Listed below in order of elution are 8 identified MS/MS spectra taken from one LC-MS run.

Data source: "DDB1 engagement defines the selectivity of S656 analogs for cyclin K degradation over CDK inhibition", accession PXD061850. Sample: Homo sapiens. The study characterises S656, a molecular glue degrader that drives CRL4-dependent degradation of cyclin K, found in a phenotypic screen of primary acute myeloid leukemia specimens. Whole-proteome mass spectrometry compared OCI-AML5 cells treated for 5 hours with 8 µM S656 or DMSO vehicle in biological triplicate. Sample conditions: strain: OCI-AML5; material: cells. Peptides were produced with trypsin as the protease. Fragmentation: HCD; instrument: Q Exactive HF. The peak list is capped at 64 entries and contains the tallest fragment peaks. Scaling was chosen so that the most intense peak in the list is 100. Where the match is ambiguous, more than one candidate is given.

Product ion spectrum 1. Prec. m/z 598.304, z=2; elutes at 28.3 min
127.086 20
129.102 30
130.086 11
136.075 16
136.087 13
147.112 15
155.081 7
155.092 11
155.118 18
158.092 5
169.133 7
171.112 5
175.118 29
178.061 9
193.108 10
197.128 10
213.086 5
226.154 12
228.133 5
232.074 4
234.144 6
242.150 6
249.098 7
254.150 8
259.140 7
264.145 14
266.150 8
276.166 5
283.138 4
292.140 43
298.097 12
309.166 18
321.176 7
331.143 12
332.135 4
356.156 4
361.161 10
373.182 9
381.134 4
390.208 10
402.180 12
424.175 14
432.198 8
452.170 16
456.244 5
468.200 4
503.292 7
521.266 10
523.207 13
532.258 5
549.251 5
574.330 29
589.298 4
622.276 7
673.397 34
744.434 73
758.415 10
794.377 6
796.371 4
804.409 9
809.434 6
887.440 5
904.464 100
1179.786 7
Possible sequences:
1) [Delta:H(2)C(2)]-AGHC[Carbamidomethyl]AVAINTR (confidence 0.90)
Fragment assignments:
127.086,a2
155.081,b2
158.092,y1-NH3
171.112,internal AV
175.118,y1
228.133,internal IN
232.074,internal C[Carbamidomethyl]A
242.150,internal AVA
259.140,y2-NH3
264.145,a3
276.166,y2
292.140,b3
298.097,internal HC[Carbamidomethyl]
331.143,internal C[Carbamidomethyl]AV
373.182,y3-NH3
390.208,y3
402.180,internal C[Carbamidomethyl]AVA
424.175,a4
452.170,b4
468.200,internal HC[Carbamidomethyl]AV
503.292,y4
521.266,y9++
523.207,b5
574.330,y5
589.298,precursor-H2O++
622.276,b6
673.397,y6
744.434,y7
887.440,y8-NH3
904.464,y8

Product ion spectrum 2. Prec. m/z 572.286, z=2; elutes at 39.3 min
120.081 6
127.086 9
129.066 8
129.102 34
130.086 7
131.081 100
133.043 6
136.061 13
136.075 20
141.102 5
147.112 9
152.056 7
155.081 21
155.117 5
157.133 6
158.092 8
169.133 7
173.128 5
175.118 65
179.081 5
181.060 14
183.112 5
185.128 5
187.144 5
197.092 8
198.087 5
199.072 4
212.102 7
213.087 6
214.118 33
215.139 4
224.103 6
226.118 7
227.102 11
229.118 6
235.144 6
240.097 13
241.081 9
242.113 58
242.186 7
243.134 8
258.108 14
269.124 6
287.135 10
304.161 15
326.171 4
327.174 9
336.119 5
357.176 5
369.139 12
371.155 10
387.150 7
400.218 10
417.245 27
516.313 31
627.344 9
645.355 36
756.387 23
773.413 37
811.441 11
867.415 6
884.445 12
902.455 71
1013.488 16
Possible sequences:
1) [Delta:H(2)C(2)]-SQEQEVLER (confidence 0.90)
Fragment assignments:
158.092,y1-NH3
175.118,y1
214.118,a2
215.139,internal LE-CO
224.103,b2-H2O
229.118,internal EV
240.097,internal QE-H2O
242.113,b2
243.134,internal LE
258.108,internal QE
287.135,y2-NH3
304.161,y2
357.176,internal QEV
369.139,internal EQE-H2O
371.155,b3
387.150,internal EQE
400.218,y3-NH3
417.245,y3
516.313,y4
627.344,y5-H2O
645.355,y5
756.387,y6-NH3
773.413,y6
884.445,y7-H2O
902.455,y7
1013.488,y8-NH3

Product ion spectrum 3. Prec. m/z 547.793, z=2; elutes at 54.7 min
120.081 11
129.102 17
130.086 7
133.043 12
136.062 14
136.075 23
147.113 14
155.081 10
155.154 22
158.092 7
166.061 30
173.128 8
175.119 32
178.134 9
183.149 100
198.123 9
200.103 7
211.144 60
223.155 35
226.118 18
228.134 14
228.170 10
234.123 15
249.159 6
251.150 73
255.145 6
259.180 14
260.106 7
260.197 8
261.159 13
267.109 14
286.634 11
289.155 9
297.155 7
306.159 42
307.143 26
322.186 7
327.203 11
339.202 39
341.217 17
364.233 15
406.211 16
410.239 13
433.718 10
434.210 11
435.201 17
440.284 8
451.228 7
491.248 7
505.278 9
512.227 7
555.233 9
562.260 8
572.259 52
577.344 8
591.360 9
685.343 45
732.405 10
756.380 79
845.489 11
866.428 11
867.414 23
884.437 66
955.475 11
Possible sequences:
1) [Delta:H(2)C(2)]-LAQALHEMR (confidence 0.90)
Fragment assignments:
158.092,y1-NH3
175.119,y1
183.149,a2
200.103,internal AQ
211.144,b2
223.155,internal LH-CO
251.150,internal LH
267.109,internal HE
286.634,y4++
306.159,y2
322.186,internal ALH
339.202,b3
410.239,b4
433.718,y7-H2O++
434.210,y7-NH3++
435.201,y3
451.228,internal ALHE
555.233,y4-NH3
572.259,y4
685.343,y5
756.380,y6
866.428,y7-H2O
867.414,y7-NH3
884.437,y7
955.475,y8

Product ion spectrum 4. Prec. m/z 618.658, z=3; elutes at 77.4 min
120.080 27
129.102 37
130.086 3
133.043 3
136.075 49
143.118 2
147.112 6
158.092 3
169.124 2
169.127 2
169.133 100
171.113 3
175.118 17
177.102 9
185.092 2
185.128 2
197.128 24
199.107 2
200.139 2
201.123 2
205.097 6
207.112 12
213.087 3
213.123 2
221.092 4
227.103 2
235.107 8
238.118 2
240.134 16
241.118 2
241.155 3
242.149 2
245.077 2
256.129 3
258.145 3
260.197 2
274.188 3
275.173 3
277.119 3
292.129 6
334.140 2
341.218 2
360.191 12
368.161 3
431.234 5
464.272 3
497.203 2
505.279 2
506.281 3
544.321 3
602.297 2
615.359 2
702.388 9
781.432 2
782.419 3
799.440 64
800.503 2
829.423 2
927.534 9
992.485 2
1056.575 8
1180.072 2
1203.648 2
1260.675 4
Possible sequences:
1) [Delta:H(2)C(2)]-GIYAYGFEKPSAIQQR (confidence 0.85)
Fragment assignments:
120.080,imm F
136.075,imm Y
158.092,y1-NH3
169.133,a2
175.118,y1
177.102,internal GF-CO
185.092,internal PS
185.128,internal AI
197.128,b2
205.097,internal GF
207.112,internal YA-CO
221.092,internal YG
235.107,internal YA
238.118,internal PSA-H2O
240.134,internal EK-H2O
242.149,internal IQ
256.129,internal PSA
258.145,internal EK
277.119,internal FE
292.129,internal AYG
334.140,internal GFE
360.191,b3
368.161,internal YGF
431.234,b4
464.272,y8++
497.203,internal YGFE
544.321,y4
615.359,y5
702.388,y6
781.432,y7-H2O
782.419,y7-NH3
799.440,y7
829.423,y14++
927.534,y8
1056.575,y9
1203.648,y10
1260.675,y11

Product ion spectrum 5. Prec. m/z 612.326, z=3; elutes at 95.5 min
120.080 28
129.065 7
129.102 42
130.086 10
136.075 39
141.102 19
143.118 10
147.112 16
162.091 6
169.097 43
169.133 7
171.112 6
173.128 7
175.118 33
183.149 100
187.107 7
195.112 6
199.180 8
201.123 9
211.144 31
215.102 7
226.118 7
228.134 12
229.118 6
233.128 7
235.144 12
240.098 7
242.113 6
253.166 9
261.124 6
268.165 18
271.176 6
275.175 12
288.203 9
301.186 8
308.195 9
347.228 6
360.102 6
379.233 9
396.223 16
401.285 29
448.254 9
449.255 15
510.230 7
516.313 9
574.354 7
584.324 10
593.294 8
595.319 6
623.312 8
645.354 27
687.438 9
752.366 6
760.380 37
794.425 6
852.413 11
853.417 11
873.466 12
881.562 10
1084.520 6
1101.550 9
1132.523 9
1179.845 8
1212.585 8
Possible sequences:
1) [Delta:H(2)C(2)]-ALPAVQQNNLDEDLIR (confidence 0.85)
Fragment assignments:
175.118,y1
183.149,a2
211.144,b2
268.165,internal PAV
271.176,y2-NH3
288.203,y2
308.195,b3
360.102,internal DED
379.233,b4
396.223,internal PAVQ
401.285,y3
516.313,y4
645.354,y5
760.380,y6
873.466,y7
1084.520,y9-NH3
1101.550,y9
1212.585,y10-NH3

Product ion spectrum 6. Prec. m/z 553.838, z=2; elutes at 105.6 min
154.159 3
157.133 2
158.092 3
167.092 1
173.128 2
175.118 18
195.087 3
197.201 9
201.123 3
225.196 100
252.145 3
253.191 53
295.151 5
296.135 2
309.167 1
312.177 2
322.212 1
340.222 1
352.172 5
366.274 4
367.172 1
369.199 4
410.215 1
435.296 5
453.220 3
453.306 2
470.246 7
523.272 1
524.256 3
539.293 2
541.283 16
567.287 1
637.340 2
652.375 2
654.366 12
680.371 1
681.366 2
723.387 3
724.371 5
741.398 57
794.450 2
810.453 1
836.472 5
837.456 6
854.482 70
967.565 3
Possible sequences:
1) [Delta:H(2)C(2)]-ILISLATGHR (confidence 0.90)
Fragment assignments:
158.092,y1-NH3
167.092,internal GH-CO
173.128,internal IS-CO
175.118,y1
195.087,internal GH
201.123,internal IS
225.196,a2
253.191,b2
295.151,y2-NH3
296.135,internal TGH
312.177,y2
352.172,y3-NH3
366.274,b3
367.172,internal ATGH
369.199,y3
435.296,b4-H2O
453.220,y4-NH3
453.306,b4
470.246,y4
523.272,y5-H2O
524.256,y5-NH3
541.283,y5
637.340,y6-NH3
654.366,y6
723.387,y7-H2O
724.371,y7-NH3
741.398,y7
836.472,y8-H2O
837.456,y8-NH3
854.482,y8
967.565,y9

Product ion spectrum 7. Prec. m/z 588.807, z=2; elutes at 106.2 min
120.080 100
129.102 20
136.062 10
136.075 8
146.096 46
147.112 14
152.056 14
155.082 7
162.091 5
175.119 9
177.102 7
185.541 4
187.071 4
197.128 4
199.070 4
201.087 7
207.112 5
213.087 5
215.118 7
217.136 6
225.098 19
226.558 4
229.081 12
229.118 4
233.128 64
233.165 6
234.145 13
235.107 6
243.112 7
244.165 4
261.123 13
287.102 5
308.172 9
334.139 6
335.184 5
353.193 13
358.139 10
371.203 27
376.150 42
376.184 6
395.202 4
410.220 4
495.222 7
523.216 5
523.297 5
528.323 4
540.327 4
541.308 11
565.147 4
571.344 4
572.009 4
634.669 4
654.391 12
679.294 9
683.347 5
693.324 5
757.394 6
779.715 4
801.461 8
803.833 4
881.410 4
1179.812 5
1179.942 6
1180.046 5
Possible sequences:
1) [Delta:H(2)C(2)]-FSDFLGLHSK (confidence 0.90)
Fragment assignments:
120.080,imm F
129.102,y1-H2O
146.096,a1
147.112,y1
225.098,internal HS
233.128,a2
234.145,y2
243.112,b2-H2O
261.123,b2
308.172,internal GLH
353.193,y3-H2O
358.139,b3-H2O
371.203,y3
376.150,b3
376.184,internal DFL
395.202,internal GLHS
495.222,a4
523.216,b4
523.297,y5-H2O
541.308,y5
654.391,y6
693.324,b6
801.461,y7

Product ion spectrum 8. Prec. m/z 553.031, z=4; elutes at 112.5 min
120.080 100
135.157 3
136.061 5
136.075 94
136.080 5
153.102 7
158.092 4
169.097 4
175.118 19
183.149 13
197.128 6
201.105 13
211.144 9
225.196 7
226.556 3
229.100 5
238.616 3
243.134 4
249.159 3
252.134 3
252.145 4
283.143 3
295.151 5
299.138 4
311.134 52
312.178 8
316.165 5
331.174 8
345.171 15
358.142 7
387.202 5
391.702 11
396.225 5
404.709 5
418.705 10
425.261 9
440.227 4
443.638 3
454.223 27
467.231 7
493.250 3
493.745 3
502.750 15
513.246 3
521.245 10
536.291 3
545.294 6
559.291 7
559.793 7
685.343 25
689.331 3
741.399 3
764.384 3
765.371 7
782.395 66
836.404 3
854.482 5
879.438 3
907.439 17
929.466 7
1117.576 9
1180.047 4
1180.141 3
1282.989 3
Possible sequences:
1) [Delta:H(2)C(2)]-NKDHPAFAPLYFPMELHR (confidence 0.85)
Fragment assignments:
120.080,imm F
136.075,imm Y
158.092,y1-NH3
169.097,internal PA
175.118,y1
183.149,internal PL-CO
201.105,internal PM-CO
211.144,internal PL
229.100,internal PM
243.134,internal EL
252.134,b2-NH3
295.151,y2-NH3
312.178,y2
316.165,internal PAF
345.171,b6++
358.142,internal PME
387.202,internal PAFA
391.702,y6++
418.705,b7++
425.261,y3
454.223,b8++
493.250,a4
493.745,b9-H2O++
502.750,b9++
521.245,b4
536.291,y4-H2O
559.291,b10++
559.793,b10++ iso1
685.343,y5
689.331,b6
764.384,y6-H2O
765.371,y6-NH3
782.395,y6
836.404,b7
907.439,b8
929.466,y7
1117.576,b10